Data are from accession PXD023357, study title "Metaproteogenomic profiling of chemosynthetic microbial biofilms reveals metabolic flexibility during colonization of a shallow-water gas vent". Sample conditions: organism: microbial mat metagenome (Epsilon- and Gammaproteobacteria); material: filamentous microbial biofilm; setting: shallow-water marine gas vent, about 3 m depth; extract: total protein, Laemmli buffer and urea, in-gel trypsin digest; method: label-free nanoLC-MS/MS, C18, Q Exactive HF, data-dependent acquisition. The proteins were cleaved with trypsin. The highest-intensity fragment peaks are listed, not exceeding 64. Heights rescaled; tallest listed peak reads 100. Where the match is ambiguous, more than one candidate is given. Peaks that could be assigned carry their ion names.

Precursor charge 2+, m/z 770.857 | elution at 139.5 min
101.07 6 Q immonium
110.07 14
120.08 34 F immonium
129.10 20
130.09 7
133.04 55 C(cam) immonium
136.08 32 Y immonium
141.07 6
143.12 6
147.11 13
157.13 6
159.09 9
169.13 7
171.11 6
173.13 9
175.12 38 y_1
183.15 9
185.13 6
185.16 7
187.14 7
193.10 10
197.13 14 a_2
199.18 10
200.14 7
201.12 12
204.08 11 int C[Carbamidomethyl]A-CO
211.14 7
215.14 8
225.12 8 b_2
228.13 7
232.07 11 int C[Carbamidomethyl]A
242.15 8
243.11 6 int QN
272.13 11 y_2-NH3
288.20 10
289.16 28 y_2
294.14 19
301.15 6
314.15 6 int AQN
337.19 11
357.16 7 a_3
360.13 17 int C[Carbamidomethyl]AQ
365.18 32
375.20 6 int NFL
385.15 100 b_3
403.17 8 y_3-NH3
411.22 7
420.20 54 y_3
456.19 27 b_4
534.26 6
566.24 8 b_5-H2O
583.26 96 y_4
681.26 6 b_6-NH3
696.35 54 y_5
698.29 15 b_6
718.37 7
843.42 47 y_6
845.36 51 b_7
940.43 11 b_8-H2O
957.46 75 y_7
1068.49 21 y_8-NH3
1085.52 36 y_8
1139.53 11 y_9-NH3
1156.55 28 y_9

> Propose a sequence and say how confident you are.
[Gln->pyro-Glu]-QIC[Carbamidomethyl]AQNFLYMNR (confidence 0.99)

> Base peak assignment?
m/z 385.15 corresponds to b_3, i.e. the first 3 residues (QIC), charge 1+.

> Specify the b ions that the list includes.
b2, b3, b4, b6 and b7.

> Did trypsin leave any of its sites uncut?
No missed sites.